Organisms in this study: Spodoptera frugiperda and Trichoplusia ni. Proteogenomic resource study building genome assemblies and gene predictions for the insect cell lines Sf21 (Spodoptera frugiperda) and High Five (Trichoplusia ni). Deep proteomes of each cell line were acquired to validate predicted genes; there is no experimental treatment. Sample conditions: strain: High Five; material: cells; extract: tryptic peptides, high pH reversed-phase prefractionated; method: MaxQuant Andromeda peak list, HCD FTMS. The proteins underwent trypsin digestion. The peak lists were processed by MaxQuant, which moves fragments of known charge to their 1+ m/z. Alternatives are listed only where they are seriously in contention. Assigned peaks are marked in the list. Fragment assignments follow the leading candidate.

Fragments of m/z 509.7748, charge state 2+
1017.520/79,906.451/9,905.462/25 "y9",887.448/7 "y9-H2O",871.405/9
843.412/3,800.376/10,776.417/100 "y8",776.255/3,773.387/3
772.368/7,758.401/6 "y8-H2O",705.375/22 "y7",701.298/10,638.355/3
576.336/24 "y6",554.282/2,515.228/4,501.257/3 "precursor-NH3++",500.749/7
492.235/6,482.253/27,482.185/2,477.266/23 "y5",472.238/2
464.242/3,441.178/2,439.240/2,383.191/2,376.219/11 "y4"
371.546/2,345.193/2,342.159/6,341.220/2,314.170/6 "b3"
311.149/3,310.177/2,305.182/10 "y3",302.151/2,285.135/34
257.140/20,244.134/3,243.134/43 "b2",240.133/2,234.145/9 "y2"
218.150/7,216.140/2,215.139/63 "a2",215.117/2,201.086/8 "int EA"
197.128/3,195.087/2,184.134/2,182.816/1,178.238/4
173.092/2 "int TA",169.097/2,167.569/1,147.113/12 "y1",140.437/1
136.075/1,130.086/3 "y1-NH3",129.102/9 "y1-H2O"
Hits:
#1 LEAEVTAASK | 99%
Modifications: none
Formula: C43H75N11O17
Calculated mass: 1017.5342 Da
Precursor error: +0.8 ppm
Bonds covered: 9 of 9
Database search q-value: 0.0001
Order not fixed by the main ion series: none